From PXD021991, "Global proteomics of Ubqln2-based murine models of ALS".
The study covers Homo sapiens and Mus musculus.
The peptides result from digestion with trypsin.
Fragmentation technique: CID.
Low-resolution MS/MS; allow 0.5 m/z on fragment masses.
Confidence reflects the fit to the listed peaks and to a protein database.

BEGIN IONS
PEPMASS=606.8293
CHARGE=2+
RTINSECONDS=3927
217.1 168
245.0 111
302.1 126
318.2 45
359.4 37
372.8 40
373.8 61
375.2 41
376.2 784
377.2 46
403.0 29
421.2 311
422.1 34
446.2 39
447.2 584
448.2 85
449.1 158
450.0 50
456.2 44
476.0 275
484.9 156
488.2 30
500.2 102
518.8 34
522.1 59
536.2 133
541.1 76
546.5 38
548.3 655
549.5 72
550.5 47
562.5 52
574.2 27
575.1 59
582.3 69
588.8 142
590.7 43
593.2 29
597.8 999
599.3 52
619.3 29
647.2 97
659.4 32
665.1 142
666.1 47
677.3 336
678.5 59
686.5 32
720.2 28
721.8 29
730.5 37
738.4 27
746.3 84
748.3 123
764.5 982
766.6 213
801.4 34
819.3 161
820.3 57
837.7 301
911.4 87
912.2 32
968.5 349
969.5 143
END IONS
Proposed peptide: MIGFSETAK[+229.1629] (confidence 0.99)
Modified residues: a TMT 6/10/11-plex tag on K9; Elemental formula: C51[13C]4H90N11[15N]O16S; Mass error: +1.4 ppm; Cleavages seen: 7 of 8; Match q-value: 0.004; Neutral mass: 1211.644 Da; Residues whose order the peaks leave open: M1-I2
Marked peaks: {"597.8": "p-H2O^2", "764.5": "y5", "376.2": "y1", "548.3": "y3", "447.2": "y2", "968.5": "y7", "677.3": "y4", "217.1": "a2", "819.3": "b8-H2O", "449.1": "b4", "484.9": "y7^2", "969.5": "y7+i", "665.1": "b6", "536.2": "b5", "302.1": "b3", "748.3": "b7-H2O", "245.0": "b2", "647.2": "b6-H2O", "911.4": "y6", "448.2": "y2+i", "746.3": "y5-H2O", "820.3": "b8-H2O+i", "450.0": "b4+i", "666.1": "b6+i", "377.2": "y1+i", "456.2": "y6^2", "659.4": "y4-H2O"}